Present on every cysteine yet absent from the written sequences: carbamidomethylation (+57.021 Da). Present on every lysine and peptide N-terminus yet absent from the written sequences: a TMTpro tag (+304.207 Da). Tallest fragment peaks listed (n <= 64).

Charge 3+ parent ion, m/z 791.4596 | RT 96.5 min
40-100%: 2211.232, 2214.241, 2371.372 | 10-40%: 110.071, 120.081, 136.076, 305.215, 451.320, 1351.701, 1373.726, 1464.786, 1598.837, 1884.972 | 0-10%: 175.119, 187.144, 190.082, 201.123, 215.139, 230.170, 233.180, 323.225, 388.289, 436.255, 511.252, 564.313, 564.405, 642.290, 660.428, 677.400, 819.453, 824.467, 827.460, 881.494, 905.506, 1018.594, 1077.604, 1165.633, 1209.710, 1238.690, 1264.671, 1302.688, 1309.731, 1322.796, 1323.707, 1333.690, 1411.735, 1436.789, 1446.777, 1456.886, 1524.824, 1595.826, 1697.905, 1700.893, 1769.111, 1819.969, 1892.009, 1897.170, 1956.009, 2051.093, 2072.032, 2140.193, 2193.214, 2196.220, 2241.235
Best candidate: TGEGGLLQVTLEGINLK, carrying a sodium ion in place of a proton (+21.982 Da) at an undetermined site
Probability correct: 0.35
Also possible: IATVVMMTRLEEKSR 0.20
The fragments do not clearly separate these candidates.
Observed mass: 2371.357 Da
Peak annotations (best match): 305.215 tag ion | 451.320 y1 | 564.405 y2 | 819.453 b6 | 1524.824 b12

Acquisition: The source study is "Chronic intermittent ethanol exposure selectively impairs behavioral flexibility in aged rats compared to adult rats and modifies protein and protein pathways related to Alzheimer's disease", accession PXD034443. organism=Rattus norvegicus. Sample details: material: hippocampus; time: aged (70 weeks old at start); tmt mix: ethanol gavage and water gavage rats; fraction: 10. Protease used: trypsin. The experiment used Q Exactive HF as its mass spectrometer.